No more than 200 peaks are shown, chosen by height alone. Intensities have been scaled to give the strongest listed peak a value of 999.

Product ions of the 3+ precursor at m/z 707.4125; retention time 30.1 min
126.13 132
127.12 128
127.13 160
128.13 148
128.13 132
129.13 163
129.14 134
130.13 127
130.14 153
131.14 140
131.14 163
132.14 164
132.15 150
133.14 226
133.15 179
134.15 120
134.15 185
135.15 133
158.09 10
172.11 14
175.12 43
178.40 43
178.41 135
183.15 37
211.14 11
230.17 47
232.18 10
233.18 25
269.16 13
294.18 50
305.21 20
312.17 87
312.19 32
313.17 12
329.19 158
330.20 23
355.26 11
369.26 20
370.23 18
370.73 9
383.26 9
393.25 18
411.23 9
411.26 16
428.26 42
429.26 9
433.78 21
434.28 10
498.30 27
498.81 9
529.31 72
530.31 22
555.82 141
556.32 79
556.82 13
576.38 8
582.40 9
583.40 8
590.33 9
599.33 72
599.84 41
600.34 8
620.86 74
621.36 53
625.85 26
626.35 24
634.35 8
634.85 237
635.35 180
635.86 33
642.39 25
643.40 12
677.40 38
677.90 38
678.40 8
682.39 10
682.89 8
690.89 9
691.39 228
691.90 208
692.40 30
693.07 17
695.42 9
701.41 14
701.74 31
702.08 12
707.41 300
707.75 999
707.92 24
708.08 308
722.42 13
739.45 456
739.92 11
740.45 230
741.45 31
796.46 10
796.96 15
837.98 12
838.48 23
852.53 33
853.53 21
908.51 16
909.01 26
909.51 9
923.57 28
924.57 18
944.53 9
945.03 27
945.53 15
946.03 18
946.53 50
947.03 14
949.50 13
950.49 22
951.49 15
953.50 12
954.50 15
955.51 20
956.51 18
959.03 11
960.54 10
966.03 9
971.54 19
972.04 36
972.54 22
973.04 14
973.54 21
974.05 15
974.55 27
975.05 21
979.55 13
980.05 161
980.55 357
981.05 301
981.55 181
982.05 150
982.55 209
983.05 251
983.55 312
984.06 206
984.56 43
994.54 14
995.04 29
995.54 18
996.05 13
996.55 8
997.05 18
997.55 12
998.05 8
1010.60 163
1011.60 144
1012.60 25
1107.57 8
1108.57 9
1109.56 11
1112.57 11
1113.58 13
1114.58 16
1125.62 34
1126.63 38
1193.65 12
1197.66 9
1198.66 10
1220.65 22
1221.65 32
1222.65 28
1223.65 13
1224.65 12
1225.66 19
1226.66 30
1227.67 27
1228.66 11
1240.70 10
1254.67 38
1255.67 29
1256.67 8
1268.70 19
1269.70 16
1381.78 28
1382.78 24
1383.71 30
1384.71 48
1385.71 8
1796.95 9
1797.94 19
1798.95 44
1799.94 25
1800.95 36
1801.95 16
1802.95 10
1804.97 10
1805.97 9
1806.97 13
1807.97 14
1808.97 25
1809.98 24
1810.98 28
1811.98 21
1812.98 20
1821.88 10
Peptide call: [TMTpro]-K[TMTpro]EEDSAIPITVPGR
Reliability: 0.99
Formula: C81[13C]14H160N20[15N]4O29
Monoisotopic mass: 2119.2134 Da
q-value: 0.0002
From protein: AT-rich interactive domain-containing protein 3A (ARID3A, Q99856)
Observed mass: 2119.216 Da
Marked peaks: reporter 126.13 | reporter 127.12 | reporter 127.13 | reporter 128.13 | reporter 128.13 | reporter 129.13 | reporter 129.14 | reporter 130.13 | reporter 130.14 | reporter 131.14 | reporter 131.14 | reporter 132.14 | reporter 132.15 | reporter 133.14 | reporter 133.15 | reporter 134.15 | reporter 134.15 | reporter 135.15 | y1-NH3 158.09 | y1 175.12 | int IP-CO 183.15 | int IP 211.14 | int PIT-H2O 294.18 | intact tag 305.21 | y3-NH3 312.17 | int PIT 312.19 | y3-NH3 M+1 313.17 | y3 329.19 | y3 M+1 330.20 | b1^2 369.26 | y7^2 370.23 | y7^2 M+1 370.73 | y4-NH3 411.23 | int PITV 411.26 | y4 428.26 | y4 M+1 429.26 | b2^2 433.78 | b2^2 M+1 434.28 | b3^2 498.30 | b3^2 M+1 498.81 | y5 529.31 | y5 M+1 530.31 | b4^2 555.82 | b4^2 M+1 556.32 | b4^2 M+2 556.82 | b5-H2O^2 590.33 | b5^2 599.33 | b5^2 M+1 599.84 | b5^2 M+2 600.34 | b6-H2O^2 625.85 | b6-H2O^2 M+1 626.35 | b6^2 634.85 | b6^2 M+1 635.35 | b6^2 M+2 635.86 | y6 642.39 | y6 M+1 643.40 | b7-H2O^2 682.39 | b7-H2O^2 M+1 682.89 | b7^2 691.39 | b7^2 M+1 691.90 | b7^2 M+2 692.40 | precursor-H2O^3 701.41 | precursor-H2O^3 M+1 701.74 | precursor-H2O^3 M+2 702.08 | precursor^3 707.41 | y7-NH3 722.42 | y7 739.45 | b8^2 739.92 | y7 M+1 740.45 | y7 M+2 741.45 | b9^2 796.46 | b9^2 M+1 796.96 | b10-H2O^2 837.98 | b10-H2O^2 M+1 838.48 | y8 852.53 | y8 M+1 853.53 | y9 923.57 | y9 M+1 924.57 | y10 1010.60 | y10 M+1 1011.60 | y10 M+2 1012.60 | y11 1125.62 | y11 M+1 1126.63 | b5 1197.66 | b5 M+1 1198.66 | a6 1240.70 | y12 1254.67 | y12 M+1 1255.67 | y12 M+2 1256.67 | b6 1268.70 | b6 M+1 1269.70 | b7 1381.78 | b7 M+1 1382.78 | y13 1383.71 | y13 M+1 1384.71 | y13 M+2 1385.71

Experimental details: Organism of origin: Homo sapiens. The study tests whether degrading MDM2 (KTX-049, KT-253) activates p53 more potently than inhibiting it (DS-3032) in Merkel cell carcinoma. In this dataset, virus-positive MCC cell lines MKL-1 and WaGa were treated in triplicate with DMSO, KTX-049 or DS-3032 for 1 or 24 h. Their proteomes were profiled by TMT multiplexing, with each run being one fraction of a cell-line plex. The sample was digested using trypsin. Measured on Orbitrap Fusion Lumos (HCD).